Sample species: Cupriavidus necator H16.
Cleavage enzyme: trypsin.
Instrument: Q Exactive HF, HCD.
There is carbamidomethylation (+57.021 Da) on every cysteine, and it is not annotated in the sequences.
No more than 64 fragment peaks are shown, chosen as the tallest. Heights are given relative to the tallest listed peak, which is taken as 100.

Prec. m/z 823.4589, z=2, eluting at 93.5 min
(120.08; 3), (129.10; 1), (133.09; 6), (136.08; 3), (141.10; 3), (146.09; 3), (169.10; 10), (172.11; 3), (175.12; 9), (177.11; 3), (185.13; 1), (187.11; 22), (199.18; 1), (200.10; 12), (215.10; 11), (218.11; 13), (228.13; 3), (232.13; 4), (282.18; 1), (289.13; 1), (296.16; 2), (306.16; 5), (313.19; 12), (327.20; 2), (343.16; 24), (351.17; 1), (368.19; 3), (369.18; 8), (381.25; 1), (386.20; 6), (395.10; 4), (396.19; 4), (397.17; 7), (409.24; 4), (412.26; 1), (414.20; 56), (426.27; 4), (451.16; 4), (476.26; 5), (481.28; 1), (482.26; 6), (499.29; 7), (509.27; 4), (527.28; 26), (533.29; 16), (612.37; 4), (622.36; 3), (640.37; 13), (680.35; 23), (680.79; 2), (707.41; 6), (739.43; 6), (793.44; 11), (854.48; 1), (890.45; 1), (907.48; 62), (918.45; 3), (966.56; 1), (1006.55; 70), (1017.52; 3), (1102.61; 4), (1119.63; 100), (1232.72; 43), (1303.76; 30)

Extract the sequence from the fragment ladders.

The precursor appears at m/z 823.4589 with charge 2+; its neutral mass is 1644.903 Da.

y series, reading in from the C-terminus, initial value water plus a proton (19.018):
y1 175.12: +156.10 = R
y2 306.16: +131.04 = M
y4 476.26: +170.10 = a gap that may be A + V, or G + L/I (this step gives no order)
y5 533.29: +57.03 = G
y6 680.35: +147.06 = F
y7 793.44: +113.09 = L/I
y8 907.48: +114.04 = N
y9 1006.55: +99.07 = V
y10 1119.63: +113.08 = L/I
y11 1232.72: +113.09 = L/I
y12 1303.76: +71.04 = A
Last y ion to MH+: 342.15 = an unresolved gap

With a proton (1.007) as the starting point, the b ladder from the N-terminus reads:
b2 215.10: +214.09 = a gap that may be D + V (this step gives no order)
b3 343.16: +128.06 = Q
b4 414.20: +71.04 = A
b5 527.28: +113.08 = L/I
b6 640.37: +113.09 = L/I
b7 739.43: +99.06 = V
b9 966.56: +227.13 = a gap that may be A + R, or L/I + N, or Q + V (this step gives no order)

That gives {214.09}QALLVNLFG{170.10}MR; these steps do not settle the rest. Leu and Ile weigh the same, so both are written L.

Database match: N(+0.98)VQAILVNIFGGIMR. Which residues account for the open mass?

N(+0.98)V accounts for the 214.09 gap (calc. 214.095).
GI accounts for the 170.10 gap (calc. 170.106).
Total: 1644.902 Da calculated, 1644.903 Da from the precursor.

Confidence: high
Assigned peaks: 175.12 is y1+; 306.16 is y2+; 476.26 is y4+; 533.29 is y5+; 680.35 is y6+; 793.44 is y7+; 907.48 is y8+; 1006.55 is y9+; 1119.63 is y10+; 1232.72 is y11+; 1303.76 is y12+; 215.10 is b2+; 343.16 is b3+; 414.20 is b4+; 527.28 is b5+; 640.37 is b6+; 739.43 is b7+; 966.56 is b9+; 289.13 is y2-NH3+; 890.45 is y8-NH3+; 1102.61 is y10-NH3+; 396.19 is b4-H2O+; 397.17 is b4-NH3+; 509.27 is b5-H2O+; 622.36 is b6-H2O+; 187.11 is a2+; 386.20 is a4+; 499.29 is a5+; 612.37 is a6+; 172.11 is QA-CO internal; 185.13 is AI internal; 200.10 is QA internal; 228.13 is VQ internal; 313.19 is QAI internal; 327.20 is LVN internal; 412.26 is VQAI internal; 426.27 is QAIL internal; 120.08 is F immonium